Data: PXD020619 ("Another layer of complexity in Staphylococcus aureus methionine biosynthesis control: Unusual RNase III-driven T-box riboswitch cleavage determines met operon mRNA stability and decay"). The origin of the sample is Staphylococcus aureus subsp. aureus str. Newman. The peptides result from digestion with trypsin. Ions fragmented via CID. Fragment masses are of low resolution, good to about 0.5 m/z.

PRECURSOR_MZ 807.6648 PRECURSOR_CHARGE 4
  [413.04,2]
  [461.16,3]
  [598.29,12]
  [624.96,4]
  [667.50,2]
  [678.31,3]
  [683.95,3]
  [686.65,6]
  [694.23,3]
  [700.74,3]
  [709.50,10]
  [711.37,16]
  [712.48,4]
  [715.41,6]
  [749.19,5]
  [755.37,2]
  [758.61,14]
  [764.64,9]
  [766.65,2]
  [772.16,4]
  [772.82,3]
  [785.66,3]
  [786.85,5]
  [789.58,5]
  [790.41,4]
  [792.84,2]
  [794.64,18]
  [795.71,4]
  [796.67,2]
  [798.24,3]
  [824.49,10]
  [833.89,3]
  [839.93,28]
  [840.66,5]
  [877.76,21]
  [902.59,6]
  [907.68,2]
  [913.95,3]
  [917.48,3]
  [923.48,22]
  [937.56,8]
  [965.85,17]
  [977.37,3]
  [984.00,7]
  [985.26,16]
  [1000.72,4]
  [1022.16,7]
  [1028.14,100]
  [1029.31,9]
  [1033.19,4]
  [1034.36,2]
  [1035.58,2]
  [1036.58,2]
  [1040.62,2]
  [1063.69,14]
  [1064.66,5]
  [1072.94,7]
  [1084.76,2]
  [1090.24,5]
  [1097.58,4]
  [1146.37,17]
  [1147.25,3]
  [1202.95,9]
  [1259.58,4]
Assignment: KLEHQDRIDIPELPEDAGSFLIIHQGEQ (firm)
Modifications: none
Chemical formula: C142H223N39O47
Error: +1.3 ppm
Share of listed intensity explained: 64%
Bond coverage: 11 of 27
Observed mass: 3226.630 Da
Order taken from the database: K1-L13, P14-A17, G18-S19
Explained peaks: 461.16 (y4+), 598.29 (y5+), 711.37 (y6+), 712.48 (y6+ iso1), 764.64 (b20+++), 794.64 (b13++), 824.49 (y7+), 839.93 (b22+++), 877.76 (y16++ or b23+++), 923.48 (b24+++), 937.56 (y8+), 965.85 (b25+++), 985.26 (b26+++), 1000.72 (b17++), 1028.14 (b27+++), 1063.69 (b19-H2O++), 1084.76 (y9+), 1146.37 (b20++), 1202.95 (b21++)